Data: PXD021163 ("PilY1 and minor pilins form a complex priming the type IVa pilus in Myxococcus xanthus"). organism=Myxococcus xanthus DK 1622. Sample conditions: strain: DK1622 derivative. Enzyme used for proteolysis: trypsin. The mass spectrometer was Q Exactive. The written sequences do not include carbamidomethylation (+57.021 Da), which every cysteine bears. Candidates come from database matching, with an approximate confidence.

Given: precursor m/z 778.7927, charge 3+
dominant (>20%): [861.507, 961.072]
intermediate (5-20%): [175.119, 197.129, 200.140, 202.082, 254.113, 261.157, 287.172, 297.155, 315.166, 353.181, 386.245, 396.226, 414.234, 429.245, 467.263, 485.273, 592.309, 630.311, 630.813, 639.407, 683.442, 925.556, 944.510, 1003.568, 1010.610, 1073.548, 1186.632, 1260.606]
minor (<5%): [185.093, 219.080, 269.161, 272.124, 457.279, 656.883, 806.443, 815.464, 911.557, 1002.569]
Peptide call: GGSLVAKPFAEGPVSRPIGLLIR, good
Formula: C107H180N30O28
Matched intensity: 67%
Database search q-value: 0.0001
Source protein: Transcriptional regulator, LysR family (MXAN_1402, Q1DCG4)
Protein's organism: Myxococcus xanthus
Measured neutral mass: 2333.356 Da
Peak labels: y1+ (175.119), internal-PV (197.129), internal-AK (200.140), b3+ (202.082), a4+ (287.172), b4-H2O+ (297.155), b4+ (315.166), b5-H2O+ (396.226), b5+ (414.234), b9++ (429.245), a6+ (457.279), b6-H2O+ (467.263), b6+ (485.273), y12++ (639.407), y16++ (861.507), y17++ (925.556), y18++ (961.072), y19++ (1010.610)